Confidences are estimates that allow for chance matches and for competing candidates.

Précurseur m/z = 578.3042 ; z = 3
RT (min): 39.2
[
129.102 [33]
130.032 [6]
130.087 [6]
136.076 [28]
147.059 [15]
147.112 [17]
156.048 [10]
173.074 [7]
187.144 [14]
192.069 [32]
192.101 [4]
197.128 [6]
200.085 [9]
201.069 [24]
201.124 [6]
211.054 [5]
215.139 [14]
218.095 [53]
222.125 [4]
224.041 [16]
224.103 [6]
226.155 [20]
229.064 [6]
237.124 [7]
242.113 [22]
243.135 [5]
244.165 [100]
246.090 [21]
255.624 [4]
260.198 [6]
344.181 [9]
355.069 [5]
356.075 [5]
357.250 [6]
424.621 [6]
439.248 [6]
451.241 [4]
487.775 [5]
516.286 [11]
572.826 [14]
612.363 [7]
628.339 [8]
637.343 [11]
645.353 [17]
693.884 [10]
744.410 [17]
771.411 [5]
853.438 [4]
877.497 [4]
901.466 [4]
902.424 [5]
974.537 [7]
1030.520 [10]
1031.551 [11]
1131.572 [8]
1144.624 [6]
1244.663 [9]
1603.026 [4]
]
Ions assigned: 147.112 y1; 244.165 y2; 357.250 y3; 612.363 y6; 877.497 y8; 439.248 y8++; 974.537 y9; 487.775 y9++; 1031.551 y10; 516.286 y10++; 572.826 y11++; 637.343 y12++; 693.884 y13++; 744.410 y14++; 246.090 b2; 129.102 y1-H2O; 130.087 y1-NH3; 226.155 y2-H2O; 628.339 y12-H2O++; 218.095 a2; 187.144 TL-CO internal; 197.128 TL-H2O internal; 215.139 TL internal; 243.135 LE internal; 344.181 TLE internal
Ranking:
#1 AC(+71.04)TLELGPHQSPALPK (confidence 99%)
Chemical formula: C76H125N21O23S | Calculated monoisotopic mass: 1731.8978 Da | Explained intensity: 57% | Bond coverage: 11 of 15 | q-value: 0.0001 | Protein match: FERM, ARHGEF and pleckstrin domain-containing protein 1 (Farp1, F8VPU2) | Protein positions: 417-432 | Taxon: Mus musculus | Measured neutral mass: 1731.891 Da | Residues the ladder does not order: A1-C2, H9-Q10, S11-A13

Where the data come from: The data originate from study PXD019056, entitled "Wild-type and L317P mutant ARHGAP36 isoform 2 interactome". The sample originates from Mus musculus. Sample conditions: strain: NIH-3T3; material: fibroblast cells; treatment: retroviral transduction of ARHGAP36-LAP; time: 24 hours after transduction; medium: DMEM with 10% calf serum; extract: LAP tandem affinity purification (anti-GFP and S-protein beads), on-bead digest. Digestion: trypsin.